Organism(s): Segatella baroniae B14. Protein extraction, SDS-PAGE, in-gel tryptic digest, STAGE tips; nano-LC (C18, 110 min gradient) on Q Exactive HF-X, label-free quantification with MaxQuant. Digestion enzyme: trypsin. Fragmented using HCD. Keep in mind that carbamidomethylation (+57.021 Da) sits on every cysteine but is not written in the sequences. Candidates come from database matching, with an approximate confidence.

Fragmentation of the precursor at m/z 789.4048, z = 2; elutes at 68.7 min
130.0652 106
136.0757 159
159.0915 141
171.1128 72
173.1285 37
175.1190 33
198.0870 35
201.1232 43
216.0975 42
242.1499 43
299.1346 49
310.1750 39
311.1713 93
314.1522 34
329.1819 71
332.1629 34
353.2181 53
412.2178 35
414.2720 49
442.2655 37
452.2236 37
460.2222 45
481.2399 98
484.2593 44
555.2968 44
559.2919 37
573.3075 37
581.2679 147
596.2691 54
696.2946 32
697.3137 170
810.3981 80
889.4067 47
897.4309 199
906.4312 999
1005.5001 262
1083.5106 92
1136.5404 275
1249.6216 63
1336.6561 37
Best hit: LGASLMVPIDEYNR [99%]
Modifications: none; Precursor mass error: +2.0 ppm; Share of listed intensity explained: 67%; Cleavages seen: 10 of 13; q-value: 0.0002; Protein: Uncharacterized protein (PBR_0479, D8DZY2); Taxon: Segatella baroniae; Neutral mass: 1576.795 Da; Stretches of unproven order: L1-G2, P8-I9, Y12-N13
Peak identities: {"136.0757": "immonium Y", "171.1128": "b2", "173.1285": "SL-CO internal", "175.1190": "y1", "201.1232": "SL internal", "242.1499": "b3", "311.1713": "b4-H2O", "314.1522": "SLM-H2O internal", "329.1819": "b4", "332.1629": "SLM internal", "414.2720": "a5", "442.2655": "b5", "452.2236": "y3", "555.2968": "b6-H2O", "573.3075": "b6", "581.2679": "y4", "696.2946": "y5", "889.4067": "y7-NH3", "906.4312": "y7", "1005.5001": "y8", "1136.5404": "y9", "1249.6216": "y10", "1336.6561": "y11"}
Apparently also in the isolation window: GGTTLGTYGAQNYWSITDGNYK, 3+, precursor 789.70. Ions: b3 216.0975, y2 310.1750, y4 481.2399, y5 596.2691, y6 697.3137, y7 810.3981, y8 897.4309, y9 1083.5106